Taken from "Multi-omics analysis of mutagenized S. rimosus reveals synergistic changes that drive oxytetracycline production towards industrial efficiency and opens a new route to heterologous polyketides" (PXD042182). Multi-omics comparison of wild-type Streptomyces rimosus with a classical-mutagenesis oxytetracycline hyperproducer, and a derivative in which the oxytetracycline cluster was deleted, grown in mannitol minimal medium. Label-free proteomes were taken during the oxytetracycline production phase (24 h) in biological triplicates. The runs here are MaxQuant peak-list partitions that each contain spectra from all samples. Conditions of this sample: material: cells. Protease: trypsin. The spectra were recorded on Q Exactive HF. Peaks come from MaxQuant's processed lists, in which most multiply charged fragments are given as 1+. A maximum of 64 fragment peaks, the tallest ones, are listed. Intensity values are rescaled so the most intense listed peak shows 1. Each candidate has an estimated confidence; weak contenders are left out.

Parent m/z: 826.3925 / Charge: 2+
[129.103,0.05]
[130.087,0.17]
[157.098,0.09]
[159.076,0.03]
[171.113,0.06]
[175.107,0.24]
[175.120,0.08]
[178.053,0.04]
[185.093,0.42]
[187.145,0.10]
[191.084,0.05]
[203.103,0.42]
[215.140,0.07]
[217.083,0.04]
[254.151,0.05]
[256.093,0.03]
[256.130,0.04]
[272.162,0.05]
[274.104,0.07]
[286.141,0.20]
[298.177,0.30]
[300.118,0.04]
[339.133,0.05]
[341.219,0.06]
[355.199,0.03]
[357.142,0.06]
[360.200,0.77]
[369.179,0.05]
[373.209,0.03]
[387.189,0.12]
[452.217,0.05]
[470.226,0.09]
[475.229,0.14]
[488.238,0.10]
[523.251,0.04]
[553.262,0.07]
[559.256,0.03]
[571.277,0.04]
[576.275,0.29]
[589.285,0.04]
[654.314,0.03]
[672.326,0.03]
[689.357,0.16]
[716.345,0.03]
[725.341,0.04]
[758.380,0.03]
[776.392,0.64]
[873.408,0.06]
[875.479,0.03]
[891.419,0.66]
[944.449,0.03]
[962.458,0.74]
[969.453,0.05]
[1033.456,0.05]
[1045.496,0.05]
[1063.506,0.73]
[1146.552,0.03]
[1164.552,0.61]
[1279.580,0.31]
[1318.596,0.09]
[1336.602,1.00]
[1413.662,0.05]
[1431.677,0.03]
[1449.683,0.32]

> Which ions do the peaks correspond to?
175.120 [y1] | 360.200 [y3] | 475.229 [y4] | 576.275 [y5] | 689.357 [y6] | 776.392 [y7] | 891.419 [y8] | 962.458 [y9] | 1063.506 [y10] | 1164.552 [y11] | 1279.580 [y12] | 1336.602 [y13] | 1449.683 [y14] | 725.341 [y14^2+] | 203.103 [b2] | 373.209 [b4] | 488.238 [b5] | 589.285 [b6] | 758.380 [y7-H2O] | 873.408 [y8-H2O] | 944.449 [y9-H2O] | 1045.496 [y10-H2O] | 523.251 [y10-H2O^2+] | 1146.552 [y11-H2O] | 1318.596 [y13-H2O] | 1431.677 [y14-H2O] | 716.345 [y14-H2O^2+] | 185.093 [b2-H2O] | 298.177 [b3-H2O] | 355.199 [b4-H2O] | 470.226 [b5-H2O] | 571.277 [b6-H2O] | 672.326 [b7-H2O] | 175.107 [a2] | 171.113 [internal LG] | 187.145 [internal TL-CO] | 215.140 [internal TL] | 217.083 [internal DT] | 254.151 [internal TLG-H2O] | 256.093 [internal GDT-H2O] | 272.162 [internal TLG] | 274.104 [internal GDT] | 286.141 [internal LGD] | 387.189 [internal TLGD]

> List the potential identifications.
TTLGDTTADSLTDGQR (prob. 0.99)

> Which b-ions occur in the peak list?
b2, b4, b5 and b6.